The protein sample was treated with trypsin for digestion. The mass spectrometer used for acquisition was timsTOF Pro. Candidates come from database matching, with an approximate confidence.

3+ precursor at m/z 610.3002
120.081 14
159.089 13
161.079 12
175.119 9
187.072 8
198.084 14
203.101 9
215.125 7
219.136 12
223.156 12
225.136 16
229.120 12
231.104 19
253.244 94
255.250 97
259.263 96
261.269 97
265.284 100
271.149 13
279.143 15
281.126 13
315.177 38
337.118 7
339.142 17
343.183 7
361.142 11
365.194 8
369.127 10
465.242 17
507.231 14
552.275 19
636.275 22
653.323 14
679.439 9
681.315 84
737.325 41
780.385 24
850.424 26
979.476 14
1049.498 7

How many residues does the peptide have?
Its length is 14 residues.

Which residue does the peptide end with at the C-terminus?
Residue: arginine (R).

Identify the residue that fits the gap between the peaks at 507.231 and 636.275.
The residue matching the gap of 129.044 is glutamate (E), residue mass 129.043.

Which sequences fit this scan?
(tmtpro)-C(cam)SEVAQLTEGMSGR, 99%

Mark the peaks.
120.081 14 ?
159.089 13 ?
161.079 12 ?
175.119 9 y(1)
187.072 8 ?
198.084 14 ?
203.101 9 ?
215.125 7 ?
219.136 12 ?
223.156 12 ?
225.136 16 ?
229.120 12 ?
231.104 19 ?
253.244 94 ?
255.250 97 ?
259.263 96 ?
261.269 97 ?
265.284 100 ?
271.149 13 ?
279.143 15 ?
281.126 13 ?
315.177 38 ?
337.118 7 ?
339.142 17 ?
343.183 7 ?
361.142 11 ?
365.194 8 ?
369.127 10 ?
465.242 17 b(1)
507.231 14 y(5)
552.275 19 b(2)
636.275 22 y(6)
653.323 14 a(3)
679.439 9 ?
681.315 84 b(3)
737.325 41 y(7)
780.385 24 b(4)
850.424 26 ?
979.476 14 b(6)
1049.498 7 y(10)

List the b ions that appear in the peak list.
b1, b2, b3, b4 and b6.